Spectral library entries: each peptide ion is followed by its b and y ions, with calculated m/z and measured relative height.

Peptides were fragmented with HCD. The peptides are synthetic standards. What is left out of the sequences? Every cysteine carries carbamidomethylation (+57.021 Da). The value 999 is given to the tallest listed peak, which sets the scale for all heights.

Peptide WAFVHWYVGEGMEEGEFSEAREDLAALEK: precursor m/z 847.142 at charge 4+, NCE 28
	147.113|226 (y1)
	276.155|226 (y2)
	389.239|177 (y3)
	405.192|71 (b3)
	414.203|37 (b6++)
	460.277|128 (y4)
	495.735|57 (b7++)
	531.314|59 (y5)
	558.306|113 (y10++)
	622.828|46 (y11++)
	641.319|182 (b5)
	644.398|169 (y6)
	666.344|174 (y12++)
	739.878|411 (y13++)
	804.399|307 (y14++)
	827.399|207 (b6)
	832.910|999 (y15++)
	897.431|831 (y16++)
	961.436|107 (y25+++)
	961.953|791 (y17++)
	990.462|322 (b7)
	1027.473|233 (y18++)
	1055.984|521 (y19++)
	1089.531|261 (b8)
	1115.605|80 (y10)
	1120.505|120 (y20++)
	1146.552|135 (b9)
	1149.016|404 (y21++)
	1275.595|110 (b10)
	1280.081|62 (y23++)
	1331.680|39 (y12)
	1332.616|247 (b11)
	1463.642|83 (b25++)
	1463.656|83 (b12)

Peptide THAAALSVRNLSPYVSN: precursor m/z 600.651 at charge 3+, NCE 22
	133.061|269 (y1)
	220.093|604 (y2)
	239.114|58 (b2)
	310.151|20 (b3)
	319.161|77 (y3)
	381.188|27 (b4)
	452.225|24 (b5)
	454.259|16 (b9++)
	482.225|10 (y4)
	511.281|16 (b10++)
	565.309|36 (b6)
	567.823|149 (b11++)
	579.277|120 (y5)
	611.339|678 (b12++)
	652.341|13 (b7)
	659.865|113 (b13++)
	666.309|19 (y6)
	741.397|999 (b14++)
	751.410|8 (b8)
	790.931|700 (b15++)
	834.447|250 (b16++)
	1134.638|34 (b11)
	1221.670|91 (b12)

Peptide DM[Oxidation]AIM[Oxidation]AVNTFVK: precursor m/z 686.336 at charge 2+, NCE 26
	147.113|164 (y1)
	246.181|88 (y2)
	263.070|696 (b2)
	334.107|969 (b3)
	393.250|82 (y3)
	447.191|275 (b4)
	463.244|59 (y8++)
	494.297|82 (y4)
	519.786|66 (y9++)
	555.305|40 (y10++)
	594.226|90 (b5)
	608.340|271 (y5)
	628.823|58 (y11++)
	665.263|58 (b6)
	707.409|188 (y6)
	764.332|77 (b7)
	778.446|434 (y7)
	925.481|999 (y8)
	979.422|25 (b9)
	1038.565|312 (y9)
	1109.602|435 (y10)
	1225.559|16 (b11)

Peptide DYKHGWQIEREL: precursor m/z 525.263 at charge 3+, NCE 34
	132.102|192 (y1)
	261.145|7 (y2)
	272.629|46 (b4++)
	279.098|62 (b2)
	301.140|25 (b5++)
	330.190|44 (y5++)
	394.180|160 (b6++)
	417.246|220 (y3)
	458.209|69 (b7++)
	487.259|178 (y7++)
	514.751|25 (b8++)
	544.251|23 (b4)
	546.288|867 (y4)
	579.272|15 (b9++)
	584.299|323 (y9++)
	601.273|99 (b5)
	648.346|268 (y10++)
	657.323|48 (b10++)
	659.372|999 (y5)
	729.878|40 (y11++)
	787.431|359 (y6)
	915.411|40 (b7)
	973.510|43 (y7)
	1030.532|157 (y8)
	1167.591|16 (y9)

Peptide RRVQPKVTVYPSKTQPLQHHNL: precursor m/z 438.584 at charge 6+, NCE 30
	132.102|493 (y1)
	270.672|171 (b4++)
	288.856|148 (b7+++)
	313.210|310 (b2)
	322.538|100 (b8+++)
	355.561|202 (b9+++)
	383.204|241 (y3)
	383.246|999 (b6++)
	409.916|187 (b10+++)
	429.733|293 (y7++)
	432.780|463 (b7++)
	467.253|874 (y12+++)
	471.277|186 (b12+++)
	483.304|276 (b8++)
	520.263|303 (y4)
	532.838|837 (b9++)
	614.370|550 (b10++)
	621.336|257 (y16+++)
	648.321|178 (y5)
	651.849|263 (y11++)
	700.376|405 (y12++)
	761.405|170 (y6)
	858.458|338 (y7)

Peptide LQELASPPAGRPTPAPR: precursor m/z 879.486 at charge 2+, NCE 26
	175.119|238 (y1)
	242.150|298 (b2)
	272.172|160 (y2)
	371.193|360 (b3)
	440.262|193 (y4)
	484.277|102 (b4)
	555.314|156 (b5)
	558.817|696 (y11++)
	602.333|149 (y12++)
	637.852|190 (y13++)
	638.362|486 (y6)
	694.394|999 (y14++)
	758.915|182 (y15++)
	1116.627|225 (y11)
	1120.611|265 (b11)
	1203.659|117 (y12)

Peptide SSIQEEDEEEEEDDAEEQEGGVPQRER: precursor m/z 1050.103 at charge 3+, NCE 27
	175.071|48 (b2)
	175.119|72 (y1)
	343.191|487 (y5++)
	392.725|34 (y6++)
	416.214|174 (b4)
	449.746|189 (y8++)
	514.268|70 (y9++)
	545.257|288 (b5)
	578.297|125 (y10++)
	642.818|161 (y11++)
	674.299|100 (b6)
	707.339|119 (y12++)
	742.858|352 (y13++)
	789.326|98 (b7)
	800.372|272 (y14++)
	857.885|206 (y15++)
	918.369|51 (b8)
	922.406|309 (y16++)
	986.928|373 (y17++)
	1047.411|39 (b9)
	1051.449|999 (y18++)
	1115.970|532 (y19++)
	1180.491|411 (y20++)
	1238.005|564 (y21++)
	1302.526|598 (y22++)
	1367.047|399 (y23++)
	1423.074|261 (b25++)

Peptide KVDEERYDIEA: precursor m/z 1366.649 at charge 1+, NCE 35
	343.198|36 (b3)
	472.240|26 (b4)
	601.283|54 (b5)
	757.384|233 (b6)
	766.373|335 (y6)
	895.416|468 (y7)
	920.447|66 (b7)
	1024.458|858 (y8)
	1035.474|999 (b8)
	1139.485|65 (y9)
	1148.558|94 (b9)
	1238.554|23 (y10)
	1277.601|242 (b10)

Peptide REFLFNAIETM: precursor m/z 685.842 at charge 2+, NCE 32
	150.058|539 (y1)
	251.106|810 (y2)
	404.211|184 (b6++)
	546.303|418 (b4)
	693.372|261 (b5)
	807.415|451 (b6)
	878.452|999 (b7)
	991.536|609 (b8)
	1120.579|667 (b9)

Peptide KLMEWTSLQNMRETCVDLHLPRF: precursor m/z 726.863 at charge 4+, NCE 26
	166.086|636 (y1)
	242.186|195 (b2)
	335.195|594 (y5++)
	373.227|74 (b3)
	391.737|999 (y6++)
	419.240|640 (y3)
	498.785|70 (y8++)
	532.324|556 (y4)
	669.383|348 (y5)
	688.349|122 (b5)
	706.019|130 (y17+++)
	708.329|89 (b17+++)
	739.702|330 (y18+++)
	782.467|89 (y6)
	791.710|203 (b19+++)
	801.728|329 (y19+++)
	829.404|111 (b20+++)
	844.742|227 (y20+++)
	874.927|107 (b14++)
	888.422|580 (y21+++)
	894.438|109 (y14++)
	897.494|133 (y7)
	926.117|369 (y22+++)
	954.942|142 (b15++)
	958.467|258 (y15++)
	1004.476|142 (b16++)
	1061.990|679 (b17++)
	1109.049|193 (y18++)
	1118.532|227 (b18++)
	1202.089|92 (y19++)